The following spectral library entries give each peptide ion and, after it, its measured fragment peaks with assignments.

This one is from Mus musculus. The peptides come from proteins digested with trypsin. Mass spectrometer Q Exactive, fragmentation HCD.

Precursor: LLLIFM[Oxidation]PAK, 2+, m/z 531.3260
77.452 3
78.516 3
84.081 16 Imm-K-NH3
84.321 3
86.097 100 Imm-L/I
87.044 3
89.060 21
96.992 8
102.056 4
104.773 3
110.071 8
112.113 4
112.378 5
120.081 19 Imm-F
129.102 7 y1-H2O
130.086 3 y1-NH3
133.085 11
136.075 19
147.113 7 y1
159.092 4
175.119 4
177.112 5
183.149 17
199.180 63 a2
211.144 8
227.175 46 b2
282.511 4
283.263 7
292.833 3
302.387 4
315.202 34 y3
341.351 4
444.876 4
450.208 4
464.314 4
484.807 7
494.825 5
512.806 19
545.303 7 y5-CH4SO
548.798 29
566.802 6
609.305 18 y5
658.391 5 y6-CH4SO
722.383 8 y6
736.098 5
771.469 29 y7-CH4SO
835.472 16 y7
957.220 5
Chance of being right: 99%

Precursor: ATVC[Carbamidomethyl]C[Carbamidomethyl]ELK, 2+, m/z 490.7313
70.066 36
72.081 100 Imm-V
74.061 11 Imm-T
81.233 5
83.061 10
84.045 6 Imm-E-H2O
84.081 9 Imm-K-NH3
86.097 56 Imm-L/I
88.275 5
96.996 6
100.076 24
102.055 7 Imm-E
123.795 6
129.102 26 y1-H2O
130.086 10 y1-NH3
135.122 5
141.102 6
145.097 31 a2
147.113 23 y1
155.081 6 b2-H2O
155.118 6
173.092 24 b2
173.129 28
175.119 21
183.113 9
185.631 6
189.086 6
198.938 6
219.116 37
231.098 7
254.150 7 b3-H2O
260.196 29 y2
368.179 6
386.541 6
406.068 6
408.846 6
419.991 6
422.702 10
430.187 8
444.682 7
450.110 9 internal C[Carbamidomethyl]C[Carbamidomethyl]E
460.198 26
460.285 8
462.865 7
549.267 21 y4
709.302 51 y5
735.340 31
808.363 37 y6
844.390 12
915.235 8
Chance of being right: 99%